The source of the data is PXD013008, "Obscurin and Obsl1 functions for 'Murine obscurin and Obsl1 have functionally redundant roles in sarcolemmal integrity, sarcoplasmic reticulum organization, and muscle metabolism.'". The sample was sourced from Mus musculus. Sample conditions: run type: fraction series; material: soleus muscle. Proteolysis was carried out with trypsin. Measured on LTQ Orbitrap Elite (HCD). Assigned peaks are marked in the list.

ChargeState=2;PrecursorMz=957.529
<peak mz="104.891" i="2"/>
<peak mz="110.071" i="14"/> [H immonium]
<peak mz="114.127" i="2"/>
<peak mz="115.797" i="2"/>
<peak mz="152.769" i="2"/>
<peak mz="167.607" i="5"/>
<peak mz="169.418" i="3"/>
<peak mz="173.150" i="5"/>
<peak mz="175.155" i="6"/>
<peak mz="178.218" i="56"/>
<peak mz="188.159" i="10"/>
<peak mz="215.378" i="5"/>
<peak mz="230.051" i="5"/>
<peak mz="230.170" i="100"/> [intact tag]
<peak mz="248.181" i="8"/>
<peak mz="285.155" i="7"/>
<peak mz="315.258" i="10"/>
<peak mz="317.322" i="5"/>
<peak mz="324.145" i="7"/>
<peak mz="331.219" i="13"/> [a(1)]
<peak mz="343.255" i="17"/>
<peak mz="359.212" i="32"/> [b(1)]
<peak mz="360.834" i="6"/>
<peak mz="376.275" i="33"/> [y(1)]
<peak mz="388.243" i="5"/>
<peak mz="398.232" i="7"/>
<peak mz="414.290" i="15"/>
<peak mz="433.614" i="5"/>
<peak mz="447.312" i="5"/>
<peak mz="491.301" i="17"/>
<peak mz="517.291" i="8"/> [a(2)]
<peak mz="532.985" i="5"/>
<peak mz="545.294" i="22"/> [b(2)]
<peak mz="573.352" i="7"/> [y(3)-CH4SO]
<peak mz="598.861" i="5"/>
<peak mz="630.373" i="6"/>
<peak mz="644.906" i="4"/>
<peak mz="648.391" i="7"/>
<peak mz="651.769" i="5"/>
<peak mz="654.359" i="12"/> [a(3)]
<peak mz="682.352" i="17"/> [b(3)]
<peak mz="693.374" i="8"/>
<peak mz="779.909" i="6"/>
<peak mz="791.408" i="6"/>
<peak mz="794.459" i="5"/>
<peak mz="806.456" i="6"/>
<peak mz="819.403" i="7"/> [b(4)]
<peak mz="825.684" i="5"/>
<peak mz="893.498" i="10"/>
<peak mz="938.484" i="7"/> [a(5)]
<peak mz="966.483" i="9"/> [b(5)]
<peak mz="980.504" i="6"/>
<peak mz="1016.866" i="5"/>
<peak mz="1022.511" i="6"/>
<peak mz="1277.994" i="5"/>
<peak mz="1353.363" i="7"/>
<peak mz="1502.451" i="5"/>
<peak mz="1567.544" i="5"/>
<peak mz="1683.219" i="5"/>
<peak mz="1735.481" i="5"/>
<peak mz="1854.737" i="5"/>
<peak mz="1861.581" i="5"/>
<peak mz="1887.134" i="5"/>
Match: [TMT6plex]-EWHHFLVVNM[Oxidation]K[TMT6plex]
Match probability: 98%
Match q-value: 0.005